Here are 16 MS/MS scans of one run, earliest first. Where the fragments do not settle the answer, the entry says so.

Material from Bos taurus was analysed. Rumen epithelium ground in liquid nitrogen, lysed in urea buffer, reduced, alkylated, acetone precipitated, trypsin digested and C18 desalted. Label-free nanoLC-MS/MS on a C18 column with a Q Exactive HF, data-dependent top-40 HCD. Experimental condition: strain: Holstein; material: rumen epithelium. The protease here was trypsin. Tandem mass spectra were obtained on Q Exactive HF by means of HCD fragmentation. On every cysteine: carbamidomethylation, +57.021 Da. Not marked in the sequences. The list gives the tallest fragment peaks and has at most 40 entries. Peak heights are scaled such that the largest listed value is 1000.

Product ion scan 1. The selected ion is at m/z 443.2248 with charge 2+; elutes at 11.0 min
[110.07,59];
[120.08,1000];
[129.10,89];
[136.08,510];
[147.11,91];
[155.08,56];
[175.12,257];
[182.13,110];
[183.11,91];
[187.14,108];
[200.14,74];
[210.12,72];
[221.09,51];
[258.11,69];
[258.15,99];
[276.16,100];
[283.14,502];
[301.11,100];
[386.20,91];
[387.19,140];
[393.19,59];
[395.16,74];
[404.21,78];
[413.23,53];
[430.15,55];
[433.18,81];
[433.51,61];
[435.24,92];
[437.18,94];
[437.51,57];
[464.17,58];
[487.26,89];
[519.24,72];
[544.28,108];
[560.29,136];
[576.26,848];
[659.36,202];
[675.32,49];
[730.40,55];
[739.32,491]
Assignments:
175.12: y1 +R
155.08: b2 +GP
283.14: b3 +Q
386.20: y3-NH3
395.16: b4-NH3
Call: GPQEALDR, 0.40
Measured neutral mass: 884.435 Da
Looks chimeric with: FYGDQEK [z=2] - y1 147.11, y2 276.16, y3 404.21, y4 519.24, y5 576.26, y6 739.32

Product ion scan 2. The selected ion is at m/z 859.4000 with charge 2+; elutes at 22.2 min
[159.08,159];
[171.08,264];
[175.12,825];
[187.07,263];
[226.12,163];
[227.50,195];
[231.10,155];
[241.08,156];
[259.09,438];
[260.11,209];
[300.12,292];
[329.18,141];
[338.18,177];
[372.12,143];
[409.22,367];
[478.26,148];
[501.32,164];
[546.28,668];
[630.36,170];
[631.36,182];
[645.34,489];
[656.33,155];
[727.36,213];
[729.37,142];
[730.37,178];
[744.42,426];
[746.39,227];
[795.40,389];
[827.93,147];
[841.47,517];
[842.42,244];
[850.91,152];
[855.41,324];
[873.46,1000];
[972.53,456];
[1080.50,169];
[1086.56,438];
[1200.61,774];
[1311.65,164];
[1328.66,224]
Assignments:
175.12: y1 +R
338.18: y2 +Y
409.22: y3 +A
546.28: y4 +H
645.34: y5 +V
744.42: y6 +V
873.46: y7 +E
972.53: y8 +V
1086.56: y9 +N
1200.61: y10 +N
1328.66: y11 +Q
730.37: y12(2+) +M
259.09: b2 +EE
1311.65: y11-NH3
656.33: y11-NH3(2+)
241.08: b2-H2O
372.12: b3-H2O
231.10: a2
260.11: int(MQ)
Call: EEMQNNVEVVHAYR, 0.99
Measured neutral mass: 1716.785 Da

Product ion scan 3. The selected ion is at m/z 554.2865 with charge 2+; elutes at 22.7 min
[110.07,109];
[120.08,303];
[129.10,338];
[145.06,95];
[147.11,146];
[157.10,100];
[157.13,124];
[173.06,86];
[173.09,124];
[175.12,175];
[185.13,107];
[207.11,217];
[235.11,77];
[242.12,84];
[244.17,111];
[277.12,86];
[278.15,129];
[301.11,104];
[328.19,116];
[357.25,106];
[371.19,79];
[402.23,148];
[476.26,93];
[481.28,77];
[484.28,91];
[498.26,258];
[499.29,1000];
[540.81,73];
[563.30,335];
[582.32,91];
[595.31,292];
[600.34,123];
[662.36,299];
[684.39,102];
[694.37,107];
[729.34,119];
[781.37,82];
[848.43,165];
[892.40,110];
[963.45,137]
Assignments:
147.11: y1 +K
595.31: y5
694.37: y6 +V
173.06: b2 +GD
301.11: b3 +Q
129.10: y1-H2O
145.06: a2
Call: GDQLVPYSTK, 0.99
Measured neutral mass: 1106.558 Da

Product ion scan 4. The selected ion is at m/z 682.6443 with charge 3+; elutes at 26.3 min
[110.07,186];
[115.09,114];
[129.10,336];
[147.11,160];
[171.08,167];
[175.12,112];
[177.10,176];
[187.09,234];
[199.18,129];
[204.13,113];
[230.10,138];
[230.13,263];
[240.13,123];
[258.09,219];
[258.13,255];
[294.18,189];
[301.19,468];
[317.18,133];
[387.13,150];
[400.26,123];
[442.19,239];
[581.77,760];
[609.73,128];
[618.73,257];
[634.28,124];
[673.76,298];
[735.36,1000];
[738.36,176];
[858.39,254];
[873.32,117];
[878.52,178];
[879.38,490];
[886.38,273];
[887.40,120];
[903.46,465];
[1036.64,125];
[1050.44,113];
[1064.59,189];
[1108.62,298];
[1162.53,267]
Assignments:
147.11: y1 +K
294.18: y2 +F
735.36: y7
903.46: y9 +PA
258.13: b2 +AW
886.38: b7
129.10: y1-H2O
230.13: a2
858.39: a7
387.13: int(PCE)
442.19: int(PGTAD)
Call: AWNKPCEPCPAPGTADFK, 0.90
Measured neutral mass: 2044.911 Da

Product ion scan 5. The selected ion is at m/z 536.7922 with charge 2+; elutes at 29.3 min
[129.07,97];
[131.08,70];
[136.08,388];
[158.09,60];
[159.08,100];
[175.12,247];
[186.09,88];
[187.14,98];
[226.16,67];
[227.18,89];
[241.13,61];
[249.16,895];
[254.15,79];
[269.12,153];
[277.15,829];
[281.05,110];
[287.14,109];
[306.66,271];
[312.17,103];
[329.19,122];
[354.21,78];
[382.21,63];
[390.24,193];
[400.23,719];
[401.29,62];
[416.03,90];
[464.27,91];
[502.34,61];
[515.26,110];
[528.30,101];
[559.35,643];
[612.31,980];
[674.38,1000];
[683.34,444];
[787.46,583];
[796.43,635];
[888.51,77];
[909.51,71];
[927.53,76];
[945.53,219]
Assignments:
175.12: y1 +R
329.19: y3 +PG
400.23: y4 +A
515.26: y5 +D
612.31: y6 +P
306.66: y6(2+)
683.34: y7 +A
796.43: y8 +L
909.51: y9 +L
277.15: b2 +YL
390.24: b3 +L
158.09: y1-NH3
312.17: y3-NH3
249.16: a2
227.18: int(LL)
136.08: imm(Y)
Call: YLLAPDAPGR, 0.99
Measured neutral mass: 1071.570 Da

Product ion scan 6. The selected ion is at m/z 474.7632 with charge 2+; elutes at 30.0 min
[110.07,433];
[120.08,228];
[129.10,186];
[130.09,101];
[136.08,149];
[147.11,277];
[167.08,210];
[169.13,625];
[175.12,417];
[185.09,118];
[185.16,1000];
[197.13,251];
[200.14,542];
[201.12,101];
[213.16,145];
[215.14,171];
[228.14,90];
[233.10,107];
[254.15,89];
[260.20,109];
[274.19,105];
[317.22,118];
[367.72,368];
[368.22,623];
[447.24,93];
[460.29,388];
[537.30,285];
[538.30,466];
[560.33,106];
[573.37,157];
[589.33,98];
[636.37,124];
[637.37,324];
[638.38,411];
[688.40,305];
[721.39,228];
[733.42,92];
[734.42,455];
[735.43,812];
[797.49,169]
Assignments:
147.11: y1 +K
721.39: y7
228.14: b2 +NI
129.10: y1-H2O
130.09: y1-NH3
201.12: y2-NH3
200.14: a2
Call: NIASTLMAK, 0.90
Measured neutral mass: 947.512 Da
Looks chimeric with: LVPVGYGIK [z=2] - b2 213.16, y2 260.20, y3 317.22, y5 537.30, y6 636.37, y7 733.42

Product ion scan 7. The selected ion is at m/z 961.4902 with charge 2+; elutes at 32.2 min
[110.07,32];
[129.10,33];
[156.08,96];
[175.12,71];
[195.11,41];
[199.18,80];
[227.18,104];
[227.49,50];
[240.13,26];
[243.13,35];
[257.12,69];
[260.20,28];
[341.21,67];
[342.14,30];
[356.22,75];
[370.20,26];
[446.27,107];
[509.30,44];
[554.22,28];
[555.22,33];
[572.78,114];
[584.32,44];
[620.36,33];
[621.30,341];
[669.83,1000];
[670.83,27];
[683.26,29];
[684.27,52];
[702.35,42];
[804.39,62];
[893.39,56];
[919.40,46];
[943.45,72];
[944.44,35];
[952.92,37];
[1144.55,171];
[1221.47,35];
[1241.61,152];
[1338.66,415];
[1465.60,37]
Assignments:
175.12: y1 +R
446.27: y4 +LGT
804.39: y7 +NED
919.40: y8 +D
1144.55: y10 +PK
572.78: y10(2+)
1241.61: y11 +P
621.30: y11(2+)
1338.66: y12 +P
669.83: y12(2+)
227.18: b2 +LL
356.22: b3 +E
584.32: b5 +LD
199.18: a2
195.11: int(PP)
243.13: int(LE)
Call: LLELDPPPKDNEDLGTR, 0.99
Measured neutral mass: 1920.966 Da

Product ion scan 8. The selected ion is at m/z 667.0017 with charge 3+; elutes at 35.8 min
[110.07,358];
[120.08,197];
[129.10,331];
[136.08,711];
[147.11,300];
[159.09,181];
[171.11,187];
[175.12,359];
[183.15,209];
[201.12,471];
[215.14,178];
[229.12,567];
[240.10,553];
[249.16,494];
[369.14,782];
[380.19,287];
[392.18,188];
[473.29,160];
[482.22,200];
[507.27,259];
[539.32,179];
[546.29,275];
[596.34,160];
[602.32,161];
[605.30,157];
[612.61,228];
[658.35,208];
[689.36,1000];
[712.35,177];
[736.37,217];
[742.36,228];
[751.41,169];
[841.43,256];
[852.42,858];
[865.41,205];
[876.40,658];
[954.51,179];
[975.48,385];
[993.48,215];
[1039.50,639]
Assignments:
147.11: y1 +K
1039.50: y9
712.35: y13(2+)
392.18: b3 +YID
129.10: y1-H2O
249.16: a2
110.07: imm(H)
136.08: imm(Y)
Call: YIDLAPTSVPHAVNCDVK, 0.60
Measured neutral mass: 1997.983 Da

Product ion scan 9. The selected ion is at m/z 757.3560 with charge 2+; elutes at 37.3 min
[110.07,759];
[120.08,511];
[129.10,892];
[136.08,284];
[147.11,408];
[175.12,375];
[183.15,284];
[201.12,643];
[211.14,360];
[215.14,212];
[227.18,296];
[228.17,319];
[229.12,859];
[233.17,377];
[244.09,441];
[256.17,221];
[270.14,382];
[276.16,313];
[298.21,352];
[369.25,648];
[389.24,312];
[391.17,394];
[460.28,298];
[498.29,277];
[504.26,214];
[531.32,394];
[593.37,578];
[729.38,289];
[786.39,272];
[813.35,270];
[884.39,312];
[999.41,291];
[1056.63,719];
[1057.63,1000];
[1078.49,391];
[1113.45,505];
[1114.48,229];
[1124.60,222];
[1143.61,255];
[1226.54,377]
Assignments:
175.12: y1 +R
276.16: y2 +T
813.35: y6
884.39: y7 +A
999.41: y8 +D
1113.45: y9 +N
1226.54: y10 +L
270.14: b3-H2O
136.08: imm(Y)
Call: TSVLNDAYENMTR, 0.90
Measured neutral mass: 1512.697 Da

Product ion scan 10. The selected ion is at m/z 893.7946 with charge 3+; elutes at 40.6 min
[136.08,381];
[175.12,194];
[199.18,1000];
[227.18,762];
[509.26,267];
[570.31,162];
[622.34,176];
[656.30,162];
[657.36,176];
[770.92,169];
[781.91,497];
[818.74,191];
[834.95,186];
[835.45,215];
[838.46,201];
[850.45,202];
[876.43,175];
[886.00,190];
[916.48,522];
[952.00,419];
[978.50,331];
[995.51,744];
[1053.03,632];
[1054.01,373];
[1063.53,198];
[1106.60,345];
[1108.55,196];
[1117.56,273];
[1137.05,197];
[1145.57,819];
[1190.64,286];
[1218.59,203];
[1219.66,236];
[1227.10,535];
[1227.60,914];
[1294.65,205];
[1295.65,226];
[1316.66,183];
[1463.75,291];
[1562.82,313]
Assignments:
175.12: y1 +R
657.36: y11(2+)
770.92: y13(2+) +NI
834.95: y14(2+) +Q
916.48: y15(2+) +Y
952.00: y16(2+) +A
995.51: y17(2+) +S
1053.03: y18(2+) +D
1145.57: y20(2+) +GQ
1227.10: y21(2+) +Y
227.18: b2 +LL
1108.55: y19-NH3(2+)
1137.05: y20-NH3(2+)
1218.59: y21-NH3(2+)
199.18: a2
136.08: imm(Y)
835.45: y14(2+) 13C
1227.60: y21(2+) 13C
Call: LLYGQDSAYQNIAHYRPISNISR, 0.90
Measured neutral mass: 2678.362 Da

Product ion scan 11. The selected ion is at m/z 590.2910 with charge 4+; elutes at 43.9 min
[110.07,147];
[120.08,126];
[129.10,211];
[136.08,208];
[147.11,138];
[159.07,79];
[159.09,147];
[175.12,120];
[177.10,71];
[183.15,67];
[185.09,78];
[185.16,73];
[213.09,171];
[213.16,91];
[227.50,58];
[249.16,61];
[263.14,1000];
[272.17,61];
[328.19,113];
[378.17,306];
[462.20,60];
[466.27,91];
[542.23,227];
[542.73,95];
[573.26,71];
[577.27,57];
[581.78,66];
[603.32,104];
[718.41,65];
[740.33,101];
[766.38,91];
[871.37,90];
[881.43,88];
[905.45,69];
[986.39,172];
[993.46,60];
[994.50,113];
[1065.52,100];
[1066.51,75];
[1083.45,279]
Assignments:
147.11: y1 +K
466.27: y4 +FAT
603.32: y5 +H
766.38: y6 +Y
994.50: y8 +DL
1065.52: y9 +A
740.33: b12(2+)
129.10: y1-H2O
110.07: imm(H)
120.08: imm(F)
136.08: imm(Y)
Call: KVEQCKDEYLADLYHFATK, 0.90
Measured neutral mass: 2357.135 Da

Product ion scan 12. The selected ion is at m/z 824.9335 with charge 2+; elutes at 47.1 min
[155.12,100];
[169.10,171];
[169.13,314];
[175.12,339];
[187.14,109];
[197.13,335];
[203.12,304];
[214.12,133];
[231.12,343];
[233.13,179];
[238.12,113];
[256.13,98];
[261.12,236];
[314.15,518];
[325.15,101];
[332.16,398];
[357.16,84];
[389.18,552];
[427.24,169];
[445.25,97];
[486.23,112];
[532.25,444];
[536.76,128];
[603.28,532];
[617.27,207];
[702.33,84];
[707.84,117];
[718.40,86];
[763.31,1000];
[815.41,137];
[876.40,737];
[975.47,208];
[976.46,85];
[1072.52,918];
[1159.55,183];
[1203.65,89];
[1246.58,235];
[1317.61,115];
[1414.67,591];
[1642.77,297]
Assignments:
175.12: y1 +R
718.40: y6
1203.65: y10
214.12: b2 +VN
Call: VNMTELDKEISTLR, 0.90
Measured neutral mass: 1647.852 Da
Looks chimeric with: VMTIPYQPMPASSPVICAGGQDR [z=3] - b2 231.12, b3 332.16, b4 445.25, y5 532.25, y6 603.28, y7 763.31, y8 876.40, y9 975.47, y10 1072.52, y11 1159.55, y12 1246.58, y14 1414.67, y16 1642.77

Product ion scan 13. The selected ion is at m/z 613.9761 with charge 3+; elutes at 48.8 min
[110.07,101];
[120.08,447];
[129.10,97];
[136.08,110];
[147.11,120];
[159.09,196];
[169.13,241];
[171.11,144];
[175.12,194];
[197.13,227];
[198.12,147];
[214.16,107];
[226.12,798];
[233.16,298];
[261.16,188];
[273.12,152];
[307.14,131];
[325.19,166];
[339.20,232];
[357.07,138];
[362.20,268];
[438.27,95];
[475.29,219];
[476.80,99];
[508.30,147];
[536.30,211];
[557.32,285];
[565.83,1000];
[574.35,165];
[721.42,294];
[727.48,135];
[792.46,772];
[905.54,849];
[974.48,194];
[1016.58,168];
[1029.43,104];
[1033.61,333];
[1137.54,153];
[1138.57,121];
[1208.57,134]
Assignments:
147.11: y1 +K
974.48: y8
1137.54: y9 +Y
1208.57: y10 +A
261.16: b2 +FL
362.20: b3 +T
129.10: y1-H2O
233.16: a2
110.07: imm(H)
120.08: imm(F)
136.08: imm(Y)
159.09: imm(W)
Call: FLTGNVAYGSWFNHVK, 0.90
Measured neutral mass: 1838.906 Da

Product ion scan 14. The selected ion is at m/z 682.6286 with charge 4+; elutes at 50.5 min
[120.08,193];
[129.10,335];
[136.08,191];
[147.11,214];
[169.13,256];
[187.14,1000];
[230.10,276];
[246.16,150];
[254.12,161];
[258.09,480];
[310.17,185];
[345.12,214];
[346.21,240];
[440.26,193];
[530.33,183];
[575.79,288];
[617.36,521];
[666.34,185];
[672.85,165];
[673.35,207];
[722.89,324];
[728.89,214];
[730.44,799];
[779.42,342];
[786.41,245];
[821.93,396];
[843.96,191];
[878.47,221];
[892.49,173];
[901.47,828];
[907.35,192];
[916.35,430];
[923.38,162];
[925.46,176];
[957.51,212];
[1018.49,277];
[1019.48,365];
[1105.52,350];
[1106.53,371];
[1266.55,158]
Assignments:
147.11: y1 +K
346.21: y3 +AQ
530.33: y5 +AI
617.36: y6 +S
730.44: y7 +L
666.34: b11(2+)
722.89: b12(2+) +L
779.42: b13(2+) +L
843.96: b14(2+) +E
901.47: b15(2+) +D
129.10: y1-H2O
Call: VKEWVNQNHPVLLEDPVLSAIAQK, 0.90
Measured neutral mass: 2726.485 Da

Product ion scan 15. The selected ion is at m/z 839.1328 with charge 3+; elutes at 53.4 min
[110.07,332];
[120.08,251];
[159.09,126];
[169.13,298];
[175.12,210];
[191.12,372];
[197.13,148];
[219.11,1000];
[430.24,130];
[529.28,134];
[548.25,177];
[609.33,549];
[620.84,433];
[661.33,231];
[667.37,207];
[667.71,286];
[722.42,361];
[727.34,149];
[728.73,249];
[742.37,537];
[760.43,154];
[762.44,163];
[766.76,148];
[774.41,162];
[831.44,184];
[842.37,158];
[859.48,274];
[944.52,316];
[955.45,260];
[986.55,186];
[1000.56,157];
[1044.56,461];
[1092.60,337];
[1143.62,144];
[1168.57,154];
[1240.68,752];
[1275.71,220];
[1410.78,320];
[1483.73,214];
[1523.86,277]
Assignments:
175.12: y1 +R
609.33: y5
722.42: y6 +I
859.48: y7 +H
430.24: y7(2+)
1044.56: y9 +GQ
1143.62: y10 +V
1240.68: y11 +P
620.84: y11(2+)
1410.78: y13 +GL
1523.86: y14 +L
762.44: y14(2+)
1000.56: y18(2+)
1092.60: y20(2+) +PS
728.73: y20(3+)
219.11: b2 +FA
1275.71: b12
191.12: a2
169.13: int(PV-CO)
197.13: int(PV)
548.25: int(PSPEH)
661.33: int(PSPEHI)
110.07: imm(H)
120.08: imm(F)
Call: FALPSPEHILGLPVGQHIYLSAR, 0.99
Measured neutral mass: 2514.377 Da

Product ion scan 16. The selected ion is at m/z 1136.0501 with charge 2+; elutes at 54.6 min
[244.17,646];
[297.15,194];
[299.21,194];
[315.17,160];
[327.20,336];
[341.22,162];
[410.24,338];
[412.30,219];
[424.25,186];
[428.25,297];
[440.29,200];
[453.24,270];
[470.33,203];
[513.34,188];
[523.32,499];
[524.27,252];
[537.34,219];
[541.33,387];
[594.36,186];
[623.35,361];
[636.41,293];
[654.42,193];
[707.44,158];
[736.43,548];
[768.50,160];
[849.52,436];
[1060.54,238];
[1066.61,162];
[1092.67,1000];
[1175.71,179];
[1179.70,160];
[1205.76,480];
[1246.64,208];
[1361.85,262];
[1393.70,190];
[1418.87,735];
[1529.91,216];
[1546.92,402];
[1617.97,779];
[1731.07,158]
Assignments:
1060.54: y11
1246.64: y13 +SV
1393.70: y14 +F
Call: NFESLSEAFSVASAAAALSENR, 0.60
Measured neutral mass: 2270.086 Da
Looks chimeric with: LLGGVTIAQGGVLPNIQAVLLPK [z=2] - y2 244.17, b4 341.22, b5 440.29, y4 470.33, b6 541.33, b7 654.42, y7 768.50, y10 1092.67, y11 1205.76, y13 1361.85, y14 1418.87, y15 1546.92, y16 1617.97